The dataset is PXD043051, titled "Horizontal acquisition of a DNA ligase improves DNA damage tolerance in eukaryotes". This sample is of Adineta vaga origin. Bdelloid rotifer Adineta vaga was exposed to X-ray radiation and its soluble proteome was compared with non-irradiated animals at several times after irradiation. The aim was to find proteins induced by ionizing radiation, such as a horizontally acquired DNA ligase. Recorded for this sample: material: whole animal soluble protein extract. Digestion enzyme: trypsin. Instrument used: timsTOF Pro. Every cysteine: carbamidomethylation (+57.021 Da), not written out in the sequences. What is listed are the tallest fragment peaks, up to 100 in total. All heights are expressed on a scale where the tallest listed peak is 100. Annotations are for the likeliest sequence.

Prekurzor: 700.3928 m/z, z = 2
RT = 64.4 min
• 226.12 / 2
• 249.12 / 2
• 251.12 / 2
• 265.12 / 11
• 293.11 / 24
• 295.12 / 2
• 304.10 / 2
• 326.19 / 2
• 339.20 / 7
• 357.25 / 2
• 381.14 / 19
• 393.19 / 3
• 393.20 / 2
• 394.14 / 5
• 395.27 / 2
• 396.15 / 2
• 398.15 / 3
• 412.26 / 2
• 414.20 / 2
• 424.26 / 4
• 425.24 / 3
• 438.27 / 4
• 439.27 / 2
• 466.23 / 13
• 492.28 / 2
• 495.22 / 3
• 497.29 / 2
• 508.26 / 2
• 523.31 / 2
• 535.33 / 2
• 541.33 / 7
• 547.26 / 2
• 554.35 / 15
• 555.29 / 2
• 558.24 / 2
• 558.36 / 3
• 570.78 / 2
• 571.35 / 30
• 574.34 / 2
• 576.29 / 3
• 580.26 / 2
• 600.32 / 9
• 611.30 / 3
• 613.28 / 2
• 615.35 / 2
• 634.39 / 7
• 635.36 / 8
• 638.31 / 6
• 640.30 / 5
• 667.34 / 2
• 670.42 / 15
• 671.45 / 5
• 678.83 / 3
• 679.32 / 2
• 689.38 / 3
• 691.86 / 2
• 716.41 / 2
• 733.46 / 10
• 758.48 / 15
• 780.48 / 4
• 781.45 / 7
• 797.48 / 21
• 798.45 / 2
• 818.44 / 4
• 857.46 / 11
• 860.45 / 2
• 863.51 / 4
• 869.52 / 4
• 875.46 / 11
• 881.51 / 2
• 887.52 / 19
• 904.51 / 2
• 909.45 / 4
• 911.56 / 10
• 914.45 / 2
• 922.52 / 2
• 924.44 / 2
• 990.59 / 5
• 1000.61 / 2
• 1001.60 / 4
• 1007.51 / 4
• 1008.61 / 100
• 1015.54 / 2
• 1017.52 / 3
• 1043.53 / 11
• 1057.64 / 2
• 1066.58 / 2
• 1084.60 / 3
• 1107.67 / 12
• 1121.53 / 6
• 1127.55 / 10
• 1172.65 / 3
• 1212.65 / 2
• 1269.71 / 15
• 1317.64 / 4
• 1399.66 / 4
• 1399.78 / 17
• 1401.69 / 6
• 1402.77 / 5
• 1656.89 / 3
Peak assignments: a(2) 265.12, b(2) 293.11, internal PLQ 339.20, internal VPVV 395.27, internal QVPV 424.26, internal PVVE 425.24, internal VPLQ 438.27, internal PLQVP 535.33, y(10)(2+) 554.35, y(5) 571.35, internal PLQVPV 634.39, y(6) 670.42, y(7)-NH3 781.45, y(8) 911.56, y(9) 1008.61, y(10) 1107.67
Best candidate: YEVPLQVPVVEK, probability 0.90
Modifications: none | Elemental formula: C66H106N14O19 | Theoretical neutral mass: 1398.7759 Da | Precursor mass error: -3.4 ppm | Cleavages seen: 5 of 11 | Precursor neutral mass: 1398.771 Da